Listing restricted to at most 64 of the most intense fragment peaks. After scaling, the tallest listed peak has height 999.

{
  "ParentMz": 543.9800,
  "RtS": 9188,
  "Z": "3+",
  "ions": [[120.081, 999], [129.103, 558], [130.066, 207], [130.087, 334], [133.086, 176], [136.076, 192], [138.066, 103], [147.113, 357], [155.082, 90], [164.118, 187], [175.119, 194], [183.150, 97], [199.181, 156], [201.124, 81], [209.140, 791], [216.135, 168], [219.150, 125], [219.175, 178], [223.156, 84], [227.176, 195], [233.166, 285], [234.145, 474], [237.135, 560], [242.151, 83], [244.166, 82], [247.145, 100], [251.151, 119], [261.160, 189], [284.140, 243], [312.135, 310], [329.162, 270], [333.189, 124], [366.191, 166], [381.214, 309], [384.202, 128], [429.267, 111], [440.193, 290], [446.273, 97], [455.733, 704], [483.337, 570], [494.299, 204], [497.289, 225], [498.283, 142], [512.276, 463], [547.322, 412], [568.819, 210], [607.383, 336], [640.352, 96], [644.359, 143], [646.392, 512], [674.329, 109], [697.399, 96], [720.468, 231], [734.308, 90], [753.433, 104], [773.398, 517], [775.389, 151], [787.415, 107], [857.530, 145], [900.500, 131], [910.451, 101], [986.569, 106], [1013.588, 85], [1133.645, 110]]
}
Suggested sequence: HVFLFEHLLLFSK, strong, 90%
Mods: none | Calculated mass: 1628.9079 Da | Bond coverage: 11 of 12 | Protein match: Rho guanine nucleotide exchange factor 40 (ARHGEF40, Q8TER5) | Taxon: Homo sapiens | Order not shown by the fragments: H1-V2
Labelled peaks: 120.08 imm(F); 129.10 y(1)-H2O+; 130.09 y(1)-NH3+; 147.11 y(1)+; 199.18 internal LL-CO; 209.14 a(2)+; 216.14 y(2)-H2O+; 219.15 internal VF-CO; 223.16 internal HL-CO; 227.18 internal LL; 233.17 internal FL-CO; 234.15 y(2)+; 237.14 b(2)+; 247.15 internal VF; 251.15 internal HL; 261.16 internal FL; 366.19 b(3)-H2O+; 381.21 y(3)+; 384.20 b(3)+; 429.27 y(7)++; 455.73 b(7)++; 494.30 y(4)+; 497.29 b(4)+; 512.28 b(8)++; 568.82 b(9)++; 607.38 y(5)+; 644.36 b(5)+; 697.40 y(11)++; 720.47 y(6)+; 773.40 b(6)+; 857.53 y(7)+; 986.57 y(8)+; 1133.65 y(9)+

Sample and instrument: Source organism: Homo sapiens. Recorded for this sample: run type: fraction series; strain: HEK293; material: cells; dose: 250 µg peptide; fraction: 06. Proteins were digested with trypsin. Fragmentation by HCD.